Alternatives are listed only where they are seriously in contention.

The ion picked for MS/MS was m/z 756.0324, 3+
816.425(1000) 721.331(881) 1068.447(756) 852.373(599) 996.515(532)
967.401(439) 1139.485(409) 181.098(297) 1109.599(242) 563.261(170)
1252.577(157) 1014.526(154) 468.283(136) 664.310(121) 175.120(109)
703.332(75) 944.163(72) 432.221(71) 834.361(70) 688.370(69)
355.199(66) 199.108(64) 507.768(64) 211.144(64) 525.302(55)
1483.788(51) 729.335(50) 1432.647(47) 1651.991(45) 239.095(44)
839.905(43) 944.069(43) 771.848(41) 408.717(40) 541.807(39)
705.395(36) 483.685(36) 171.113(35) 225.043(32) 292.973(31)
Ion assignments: 175.12 (y_1), 432.22 (y_3), 563.26 (y_4), 664.31 (y_5), 721.33 (y_6), 852.37 (y_7), 967.40 (y_8), 1068.45 (y_9), 1139.49 (y_10), 1252.58 (y_11), 211.14 (b_2), 468.28 (b_5), 525.30 (b_6), 688.37 (b_7), 816.43 (b_8), 1014.53 (b_10), 834.36 (y_7-H2O), 1432.65 (y_13-H2O), 996.52 (b_10-H2O), 1109.60 (b_11-H2O), 171.11 (internal AV), 181.10 (internal PT-H2O), 199.11 (internal PT), 355.20 (internal PSAV)
Putative peptide: IPSAVGYQPTLATDMGTMQER - very high
Elemental formula: C96H156N26O33S2
Theoretical neutral mass: 2265.0770 Da
Precursor mass error: -0.7 ppm
Matched intensity: 90%
Bond coverage: 15 of 20
Protein match: ATP synthase F(1) complex catalytic subunit beta, mitochondrial (Atp5f1b, P56480)
Location: 325-345
Measured neutral mass: 2265.075 Da
Order taken from the database: I1-P2, S3-V5, P9-T10, Q19-E20

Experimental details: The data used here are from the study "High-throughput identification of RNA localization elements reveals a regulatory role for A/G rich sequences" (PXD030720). Derived from Mus musculus. The digesting enzyme was trypsin. Spectrometer: Q Exactive HF. Fragments with a clear isotope pattern were recalculated as singly charged ions.